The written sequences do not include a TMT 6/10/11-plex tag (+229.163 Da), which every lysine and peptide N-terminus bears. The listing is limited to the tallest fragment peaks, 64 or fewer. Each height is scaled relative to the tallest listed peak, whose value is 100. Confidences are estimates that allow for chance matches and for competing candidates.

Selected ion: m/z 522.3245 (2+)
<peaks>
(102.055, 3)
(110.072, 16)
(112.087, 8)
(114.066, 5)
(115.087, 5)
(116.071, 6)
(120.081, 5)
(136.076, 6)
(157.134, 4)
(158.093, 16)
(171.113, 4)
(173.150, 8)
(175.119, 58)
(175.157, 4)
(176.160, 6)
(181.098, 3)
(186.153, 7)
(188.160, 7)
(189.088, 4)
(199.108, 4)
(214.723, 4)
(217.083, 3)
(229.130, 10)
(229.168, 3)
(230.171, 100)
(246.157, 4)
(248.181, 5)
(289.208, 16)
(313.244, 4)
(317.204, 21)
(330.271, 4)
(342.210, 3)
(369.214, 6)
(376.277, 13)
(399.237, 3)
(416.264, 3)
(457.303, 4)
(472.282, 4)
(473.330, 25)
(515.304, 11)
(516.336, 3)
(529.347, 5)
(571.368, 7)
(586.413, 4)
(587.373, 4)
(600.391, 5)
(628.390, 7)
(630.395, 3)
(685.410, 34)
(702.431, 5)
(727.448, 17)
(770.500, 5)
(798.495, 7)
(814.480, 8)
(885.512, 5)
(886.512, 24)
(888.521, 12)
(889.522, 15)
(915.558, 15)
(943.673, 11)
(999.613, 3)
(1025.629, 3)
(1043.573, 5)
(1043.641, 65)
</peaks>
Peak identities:
* 175.119 = y1
* 246.157 = y2
* 416.264 = y4
* 529.347 = y5
* 630.395 = y6
* 727.448 = y7
* 317.204 = b1
* 515.304 = b3
* 628.390 = b4
* 685.410 = b5
* 798.495 = b6
* 158.093 = y1-NH3
* 229.130 = y2-NH3
* 399.237 = y4-NH3
* 289.208 = a1
* 600.391 = a4
* 770.500 = a6
* 1043.641 = p
* 369.214 = int(PTLG)
* 112.087 = immonium R-NH3
* 230.171 = cleaved tag
Peptide call: SPTLGIAR
Confidence in the match: confident, 99%
Modified residues: only the fixed ones
Elemental formula: C43[13C]4H83N12[15N]O13
Bonds covered: 7 of 7
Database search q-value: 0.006
Protein match: Cell division cycle-associated protein 3 (CDCA3, Q99618)
Residues: 68-75
Species: Homo sapiens

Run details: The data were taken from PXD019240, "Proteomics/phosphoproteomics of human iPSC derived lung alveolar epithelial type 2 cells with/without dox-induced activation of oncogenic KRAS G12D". Organism of origin: Homo sapiens. The digestion used trypsin. Note that the instrument was Q Exactive HF-X. Processing: isotope clusters collapsed and converted to charge 1; other peaks left as measured.